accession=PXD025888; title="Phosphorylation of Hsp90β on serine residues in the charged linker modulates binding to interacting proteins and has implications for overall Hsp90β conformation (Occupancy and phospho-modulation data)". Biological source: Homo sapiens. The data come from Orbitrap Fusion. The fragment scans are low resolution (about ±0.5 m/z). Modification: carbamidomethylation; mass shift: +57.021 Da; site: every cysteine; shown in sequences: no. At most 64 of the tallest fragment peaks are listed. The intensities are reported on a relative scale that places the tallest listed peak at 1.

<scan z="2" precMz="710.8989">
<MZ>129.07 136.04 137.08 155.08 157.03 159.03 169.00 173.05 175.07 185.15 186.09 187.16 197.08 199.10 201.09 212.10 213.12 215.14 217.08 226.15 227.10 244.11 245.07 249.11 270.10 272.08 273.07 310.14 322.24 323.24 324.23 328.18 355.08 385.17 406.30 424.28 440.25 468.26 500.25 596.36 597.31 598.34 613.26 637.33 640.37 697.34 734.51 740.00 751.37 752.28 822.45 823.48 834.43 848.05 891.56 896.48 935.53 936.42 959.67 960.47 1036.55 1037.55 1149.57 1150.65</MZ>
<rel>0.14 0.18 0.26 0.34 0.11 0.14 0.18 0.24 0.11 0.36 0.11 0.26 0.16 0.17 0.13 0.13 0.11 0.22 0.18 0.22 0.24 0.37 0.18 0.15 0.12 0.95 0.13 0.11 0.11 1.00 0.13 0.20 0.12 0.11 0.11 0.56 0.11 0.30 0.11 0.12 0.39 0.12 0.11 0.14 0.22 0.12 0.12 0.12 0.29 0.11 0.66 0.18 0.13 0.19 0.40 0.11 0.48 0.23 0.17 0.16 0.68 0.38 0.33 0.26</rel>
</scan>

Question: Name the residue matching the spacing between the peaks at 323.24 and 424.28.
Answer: The separation is 101.04, consistent with threonine (T) at residue mass 101.05.

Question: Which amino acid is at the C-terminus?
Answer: K (lysine).

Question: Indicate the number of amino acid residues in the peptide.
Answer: 14 residues.

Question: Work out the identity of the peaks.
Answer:
323.24,y3+
272.08,b3+
1036.55,y10+
822.45,y8+
424.28,y4+
935.53,y9+
1037.55,y10+ M+1
244.11,a3+
155.08,y1+
1149.57,y11+
468.26,b5-H2O+ or y9++
751.37,y7+
1150.65,y11+ M+1
137.08,y1-H2O+
173.05,b2+
936.42,y9+ M+1
226.15,y2+
823.48,y8+ M+1
637.33,y6+
752.28,y7+ M+1
385.17,b4+

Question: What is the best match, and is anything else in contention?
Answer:
1. DGVLTLANNVTPAK(+8) 99%

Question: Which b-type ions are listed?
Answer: b2, b3 and b4.

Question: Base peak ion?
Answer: The ion at m/z 323.24 is y3+, corresponding to the last 3 residues (PAK), charge 1+.

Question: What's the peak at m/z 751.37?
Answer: The ion y7+ gives the peak at m/z 751.37; it corresponds to the last 7 residues (NNVTPAK), charge 1+.